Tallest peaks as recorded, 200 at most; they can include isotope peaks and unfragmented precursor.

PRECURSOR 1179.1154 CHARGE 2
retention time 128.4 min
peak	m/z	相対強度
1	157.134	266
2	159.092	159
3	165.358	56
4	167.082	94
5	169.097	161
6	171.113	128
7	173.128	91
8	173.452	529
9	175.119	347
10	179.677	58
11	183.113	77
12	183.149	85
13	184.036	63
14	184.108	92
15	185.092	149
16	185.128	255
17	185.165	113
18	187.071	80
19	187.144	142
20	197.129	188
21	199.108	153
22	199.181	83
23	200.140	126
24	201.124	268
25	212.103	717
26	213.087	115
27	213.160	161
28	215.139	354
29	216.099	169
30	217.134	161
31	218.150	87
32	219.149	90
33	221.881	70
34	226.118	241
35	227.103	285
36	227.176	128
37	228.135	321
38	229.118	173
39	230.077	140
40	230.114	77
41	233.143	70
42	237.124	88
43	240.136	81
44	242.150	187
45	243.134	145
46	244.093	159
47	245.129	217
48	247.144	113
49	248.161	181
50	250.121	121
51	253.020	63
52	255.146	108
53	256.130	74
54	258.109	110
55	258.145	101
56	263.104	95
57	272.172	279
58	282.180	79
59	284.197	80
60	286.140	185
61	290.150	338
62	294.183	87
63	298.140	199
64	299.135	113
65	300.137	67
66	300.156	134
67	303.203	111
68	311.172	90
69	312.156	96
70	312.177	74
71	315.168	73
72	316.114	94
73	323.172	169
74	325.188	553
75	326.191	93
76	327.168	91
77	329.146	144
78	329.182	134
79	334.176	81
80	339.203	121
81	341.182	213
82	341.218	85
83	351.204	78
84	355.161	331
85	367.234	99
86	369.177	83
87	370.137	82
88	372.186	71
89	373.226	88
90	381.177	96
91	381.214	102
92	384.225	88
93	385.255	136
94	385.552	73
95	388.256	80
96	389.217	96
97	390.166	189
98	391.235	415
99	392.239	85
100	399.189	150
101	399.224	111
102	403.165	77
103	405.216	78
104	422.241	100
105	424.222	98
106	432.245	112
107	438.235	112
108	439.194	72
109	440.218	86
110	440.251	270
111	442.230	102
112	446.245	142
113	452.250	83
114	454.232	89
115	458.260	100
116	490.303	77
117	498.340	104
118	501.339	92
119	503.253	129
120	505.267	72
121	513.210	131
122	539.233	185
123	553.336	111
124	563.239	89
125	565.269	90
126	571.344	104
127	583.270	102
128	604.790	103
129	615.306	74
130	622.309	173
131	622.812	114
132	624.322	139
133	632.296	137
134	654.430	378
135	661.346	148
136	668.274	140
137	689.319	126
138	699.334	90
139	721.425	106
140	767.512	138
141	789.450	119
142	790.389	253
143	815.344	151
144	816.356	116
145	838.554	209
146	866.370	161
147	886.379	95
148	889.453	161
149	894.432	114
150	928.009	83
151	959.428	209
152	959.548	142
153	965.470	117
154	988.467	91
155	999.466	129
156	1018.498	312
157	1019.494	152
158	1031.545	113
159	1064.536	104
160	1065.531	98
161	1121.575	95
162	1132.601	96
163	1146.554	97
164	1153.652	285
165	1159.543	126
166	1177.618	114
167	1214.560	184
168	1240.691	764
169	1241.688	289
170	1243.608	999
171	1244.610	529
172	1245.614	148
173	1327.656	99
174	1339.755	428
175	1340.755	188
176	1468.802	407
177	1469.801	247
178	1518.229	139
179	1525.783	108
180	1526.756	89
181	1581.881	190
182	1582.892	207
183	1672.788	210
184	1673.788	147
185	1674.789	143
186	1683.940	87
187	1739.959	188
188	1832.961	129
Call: AAFVNDGTIEVSGEEAIGVILPR (0.90)
Chemical formula: C104H169N27O35
Monoisotopic mass: 2356.2274 Da
Bond coverage: 16 of 22
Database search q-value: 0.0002
From protein: Outer membrane autotransporter barrel domain protein (HMPREF0397_1639, D5REK4)
Measured neutral mass: 2356.216 Da
Order not shown by the fragments: A1-F3, G7-T8, G13-E15, G18-V19
Matched peaks: 175.12 y1; 272.17 y2; 385.26 y3; 498.34 y4; 654.43 y6; 767.51 y7; 838.55 y8; 1153.65 y11; 1240.69 y12; 1339.76 y13; 1468.80 y14; 1581.88 y15; 1739.96 y17; 928.01 y18(2+); 290.15 b3; 389.22 b4; 889.45 b9; 1018.50 b10; 255.15 y2-NH3; 1243.61 b13-H2O; 242.15 internal AIG; 316.11 internal GEE; 329.15 internal VND; 341.22 internal AIGV; 1019.49 b10 M+1; 1241.69 y12 M+1; 1244.61 b13-H2O M+1; 1245.61 b13-H2O M+2; 1340.76 y13 M+1; 1469.80 y14 M+1; 1582.89 y15 M+1

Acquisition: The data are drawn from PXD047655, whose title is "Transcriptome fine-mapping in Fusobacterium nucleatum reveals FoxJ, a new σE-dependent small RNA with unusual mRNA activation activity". The sample comes from Fusobacterium nucleatum subsp. nucleatum ATCC 23726. Sample conditions: strain: ATCC 23726; material: cells; genome: NZ_CP028109.1. The protein sample was treated with trypsin for digestion. Data were collected with HCD fragmentation on Orbitrap Fusion.